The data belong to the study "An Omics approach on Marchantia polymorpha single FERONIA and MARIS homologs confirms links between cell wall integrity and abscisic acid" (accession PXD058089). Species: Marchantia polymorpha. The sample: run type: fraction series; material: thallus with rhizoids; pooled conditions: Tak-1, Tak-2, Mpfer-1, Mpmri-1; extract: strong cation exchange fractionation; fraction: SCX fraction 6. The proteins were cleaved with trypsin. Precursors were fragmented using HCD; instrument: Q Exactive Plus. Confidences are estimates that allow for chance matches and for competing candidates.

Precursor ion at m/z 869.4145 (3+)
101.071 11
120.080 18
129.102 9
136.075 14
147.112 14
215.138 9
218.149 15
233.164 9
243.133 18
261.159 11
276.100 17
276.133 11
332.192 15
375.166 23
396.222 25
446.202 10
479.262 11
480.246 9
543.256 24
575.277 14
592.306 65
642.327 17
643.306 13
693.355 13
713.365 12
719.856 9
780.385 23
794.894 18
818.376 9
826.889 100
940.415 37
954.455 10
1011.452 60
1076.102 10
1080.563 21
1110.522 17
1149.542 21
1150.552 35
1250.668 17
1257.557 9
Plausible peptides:
1. LESYFQSVPGLQM(+15.99)VAC(+57.02)STPYNAK (99%)
Modifications: oxidation on M13 and carbamidomethylation on C16 | Formula: C115H176N28O37S2 | Monoisotopic mass: 2605.2193 Da | Matched intensity: 73% | Bonds covered: 12 of 22 | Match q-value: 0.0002 | From protein: pyruvate dehydrogenase (acetyl-transferring) (AXG93_1112s1030, A0A176WAH0) | Position in protein: 223-245 | Observed mass: 2605.222 Da
Interpreted peaks:
mz,ion
826.889,y15^2+
592.306,y5
1011.452,y9
940.415,y8
396.222,internal-PGLQ
543.256,internal-PGLQM(+15.99)
780.385,y7
243.133,b2
120.080,Imm-F
794.894,y15-CH4SO^2+
1110.522,y10
642.327,internal-PGLQM(+15.99)V
332.192,y3
218.149,y2
147.112,y1
575.277,y5-NH3
136.075,Imm-Y
693.355,y6
101.071,Imm-Q
276.133,internal-FQ
954.455,b8
446.202,internal-GLQM(+15.99)
1257.557,y11
215.138,a2
818.376,y15-NH3^2+
129.102,y1-H2O
Looks chimeric with: SGMVLGLGTGSTAAFAVAK, charge 2, m/z 869.47; its peaks: b3 276.100, b4 375.166, y12 1080.563, y14 1250.668